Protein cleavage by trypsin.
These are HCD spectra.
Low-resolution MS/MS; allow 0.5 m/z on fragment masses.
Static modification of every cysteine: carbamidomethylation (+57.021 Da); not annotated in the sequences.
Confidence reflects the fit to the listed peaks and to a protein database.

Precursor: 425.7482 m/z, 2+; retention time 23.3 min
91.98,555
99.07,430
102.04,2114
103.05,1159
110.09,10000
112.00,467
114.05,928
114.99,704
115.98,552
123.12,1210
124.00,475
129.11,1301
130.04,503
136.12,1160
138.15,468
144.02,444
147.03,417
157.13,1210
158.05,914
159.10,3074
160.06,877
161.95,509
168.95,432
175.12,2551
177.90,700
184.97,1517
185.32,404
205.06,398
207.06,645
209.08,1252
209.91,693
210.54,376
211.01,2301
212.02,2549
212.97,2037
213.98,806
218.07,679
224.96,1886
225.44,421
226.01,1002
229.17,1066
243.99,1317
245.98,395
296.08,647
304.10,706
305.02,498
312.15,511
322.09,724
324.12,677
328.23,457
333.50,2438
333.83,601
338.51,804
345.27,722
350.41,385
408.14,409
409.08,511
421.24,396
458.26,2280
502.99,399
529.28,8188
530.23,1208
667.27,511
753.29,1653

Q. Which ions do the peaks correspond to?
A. 175.12 [y1 +R], 245.98 [y2 +A], 345.27 [y3 +V], 458.26 [y4 +I], 529.28 [y5 +A], 753.29 [y7 +SH], 184.97 [b2 +PS], 322.09 [b3 +H], 229.17 [y2-NH3], 328.23 [y3-NH3], 304.10 [b3-H2O], 157.13 [a2 or y1-H2O], 110.09 [Imm-H], 530.23 [y5 M+1]

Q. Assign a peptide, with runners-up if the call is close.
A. PSHAIVAR
Estimated probability: 0.99
Next best: none

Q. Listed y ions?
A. y1, y2, y3, y4, y5 and y7.

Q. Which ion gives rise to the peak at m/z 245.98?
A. The peak at m/z 245.98 is y2: the last 2 residues (AR), charge 1+.